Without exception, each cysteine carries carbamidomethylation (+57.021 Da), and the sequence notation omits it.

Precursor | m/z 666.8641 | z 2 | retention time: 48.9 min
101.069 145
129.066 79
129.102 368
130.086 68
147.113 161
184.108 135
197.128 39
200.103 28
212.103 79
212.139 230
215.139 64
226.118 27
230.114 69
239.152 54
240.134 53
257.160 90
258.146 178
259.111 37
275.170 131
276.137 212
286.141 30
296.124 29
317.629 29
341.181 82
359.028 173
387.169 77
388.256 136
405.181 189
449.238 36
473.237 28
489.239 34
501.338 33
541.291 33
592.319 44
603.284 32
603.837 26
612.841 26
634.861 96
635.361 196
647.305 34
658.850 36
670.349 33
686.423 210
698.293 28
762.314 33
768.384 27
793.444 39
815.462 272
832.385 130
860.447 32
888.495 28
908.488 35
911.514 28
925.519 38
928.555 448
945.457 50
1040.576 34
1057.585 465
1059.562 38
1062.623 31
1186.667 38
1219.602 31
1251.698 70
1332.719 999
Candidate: M[Oxidation]KELEANLLQK
Confidence in the match: 0.99
Other candidates: none
Theoretical neutral mass: 1331.7119 Da | Precursor mass error: +1.3 ppm | Share of listed intensity explained: 72% | Cleavages seen: 8 of 10 | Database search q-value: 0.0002 | Species: Drosophila melanogaster | Measured neutral mass: 1331.714 Da | Order taken from the database: M1-K2, A6-N7
Peak labels: 101.069 = immonium Q; 129.102 = y1-18; 130.086 = y1-17; 147.113 = y1; 212.139 = b2-64; 257.160 = y2-18; 258.146 = y2-17; 259.111 = b2-17; 275.170 = y2; 276.137 = b2; 341.181 = b3-64; 387.169 = b3-18; 388.256 = y3; 405.181 = b3; 473.237 = b8(2+); 501.338 = y4; 634.861 = prec-64(2+); 647.305 = b5; 686.423 = y6; 768.384 = b7-64; 815.462 = y7; 832.385 = b7; 911.514 = y8-17; 928.555 = y8; 1057.585 = y9; 1332.719 = prec

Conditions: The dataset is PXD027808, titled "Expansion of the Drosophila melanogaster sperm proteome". Material from Drosophila melanogaster was analysed. Proteolysis: trypsin. Data were collected on Q Exactive.